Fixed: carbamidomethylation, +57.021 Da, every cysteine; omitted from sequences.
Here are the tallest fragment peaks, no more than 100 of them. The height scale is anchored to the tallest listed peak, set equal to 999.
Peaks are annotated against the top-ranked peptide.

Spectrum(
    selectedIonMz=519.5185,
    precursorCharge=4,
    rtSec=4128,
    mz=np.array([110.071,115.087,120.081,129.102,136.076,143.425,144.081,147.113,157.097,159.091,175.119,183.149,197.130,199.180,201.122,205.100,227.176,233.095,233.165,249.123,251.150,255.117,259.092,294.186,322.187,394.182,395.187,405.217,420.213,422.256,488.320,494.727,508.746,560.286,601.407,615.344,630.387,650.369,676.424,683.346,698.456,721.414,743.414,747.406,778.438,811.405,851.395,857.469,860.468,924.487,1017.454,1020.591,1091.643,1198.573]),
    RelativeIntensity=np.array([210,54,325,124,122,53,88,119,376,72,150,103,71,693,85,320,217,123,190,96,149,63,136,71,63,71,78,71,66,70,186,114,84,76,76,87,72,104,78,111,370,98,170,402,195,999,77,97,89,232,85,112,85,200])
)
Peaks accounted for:
- y1+, 175.119
- y4+, 488.320
- y5+, 601.407
- y6+, 698.456
- y9+, 1020.591
- y10+, 1091.643
- y12++, 650.369
- y13++, 743.414
- y15++, 857.469
- b2+, 233.095
- a2+, 205.100
- internal-AGHQ, 394.182
- H immonium, 110.071
- W immonium, 159.091
Call: TMEEVWAHAGHQPLLISR (very high, 99%)
Modifications: none | Chemical formula: C92H143N27O26S | Theoretical neutral mass: 2074.0418 Da | Precursor error: +1.5 ppm | Share of listed intensity explained: 25% | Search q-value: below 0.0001 | Source protein: Dipeptidyl peptidase 1 (CPC2, A0A125YLA1) | Organism: Toxoplasma gondii | Order taken from the database: T1-M2, E4-V5, A7-H8, G10-Q12, L15-S17

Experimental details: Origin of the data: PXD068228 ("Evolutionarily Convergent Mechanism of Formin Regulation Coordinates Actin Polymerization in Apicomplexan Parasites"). The biological material was derived from Toxoplasma gondii ME49. The sample: strain: ME49; extract: in-gel tryptic digest. For digestion, trypsin was used. The measurements were made on Orbitrap Eclipse.